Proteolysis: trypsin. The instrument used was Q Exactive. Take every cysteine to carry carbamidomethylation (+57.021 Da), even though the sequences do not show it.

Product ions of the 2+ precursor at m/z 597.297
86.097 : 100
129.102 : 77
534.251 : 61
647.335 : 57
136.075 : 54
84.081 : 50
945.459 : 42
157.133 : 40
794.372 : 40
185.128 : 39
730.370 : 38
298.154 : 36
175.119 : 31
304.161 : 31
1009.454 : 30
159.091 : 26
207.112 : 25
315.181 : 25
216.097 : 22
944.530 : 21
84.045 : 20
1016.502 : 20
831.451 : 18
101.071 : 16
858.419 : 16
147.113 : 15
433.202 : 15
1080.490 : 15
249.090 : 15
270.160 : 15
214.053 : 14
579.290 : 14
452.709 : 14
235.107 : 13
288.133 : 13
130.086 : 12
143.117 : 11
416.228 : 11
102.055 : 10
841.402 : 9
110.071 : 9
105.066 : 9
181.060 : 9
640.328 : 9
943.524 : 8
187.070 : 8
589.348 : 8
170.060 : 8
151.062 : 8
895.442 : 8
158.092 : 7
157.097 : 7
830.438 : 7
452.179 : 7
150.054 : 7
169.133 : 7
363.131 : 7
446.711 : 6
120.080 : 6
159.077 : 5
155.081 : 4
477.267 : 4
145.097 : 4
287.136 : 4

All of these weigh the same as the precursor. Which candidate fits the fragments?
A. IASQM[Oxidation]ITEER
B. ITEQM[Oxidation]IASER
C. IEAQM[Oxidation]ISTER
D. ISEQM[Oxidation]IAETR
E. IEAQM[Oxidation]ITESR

A fits best.

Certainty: high, 99%
Assignments: 175.119 = y1, 304.161 = y2, 433.202 = y3, 534.251 = y4, 647.335 = y5, 794.372 = y6, 1009.454 = y8, 1080.490 = y9, 185.128 = b2, 158.092 = y1-NH3, 287.136 = y2-NH3, 730.370 = y6-CH4SO, 452.709 = y7-H2O^2, 945.459 = y8-CH4SO, 1016.502 = y9-CH4SO, 157.133 = a2, 363.131 = int. SQM[Oxidation], 84.045 = E-H2O immonium, 86.097 = L/I immonium, 101.071 = Q immonium, 102.055 = E immonium